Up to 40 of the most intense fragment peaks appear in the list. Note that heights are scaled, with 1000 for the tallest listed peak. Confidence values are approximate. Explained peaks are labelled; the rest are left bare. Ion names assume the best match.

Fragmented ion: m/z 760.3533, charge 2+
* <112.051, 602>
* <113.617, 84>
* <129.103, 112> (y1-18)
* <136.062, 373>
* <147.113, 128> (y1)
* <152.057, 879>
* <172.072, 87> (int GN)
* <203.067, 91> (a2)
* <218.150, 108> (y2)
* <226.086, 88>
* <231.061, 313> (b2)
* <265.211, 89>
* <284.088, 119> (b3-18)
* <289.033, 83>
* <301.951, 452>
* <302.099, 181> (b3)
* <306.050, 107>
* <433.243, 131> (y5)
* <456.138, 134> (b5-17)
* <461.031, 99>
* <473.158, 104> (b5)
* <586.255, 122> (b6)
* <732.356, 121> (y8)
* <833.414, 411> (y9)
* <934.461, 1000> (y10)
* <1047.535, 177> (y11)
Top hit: DDAGNLTTNNAGSAAK
Chance of being right: 99%
Theoretical neutral mass: 1518.6910 Da; Precursor error: +0.7 ppm; Share of listed intensity explained: 54%; Bond coverage: 9 of 15; Measured neutral mass: 1518.692 Da; Residues whose order the peaks leave open: G4-N5, N9-A11, G12-A14

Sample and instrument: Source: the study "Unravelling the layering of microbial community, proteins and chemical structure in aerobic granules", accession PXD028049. Recorded for this sample: organism: microbial community (aerobic granular sludge); extract: cation exchange resin layer extraction, protein. Peptides were generated by digestion with trypsin. Note that the instrument was Q Exactive HF.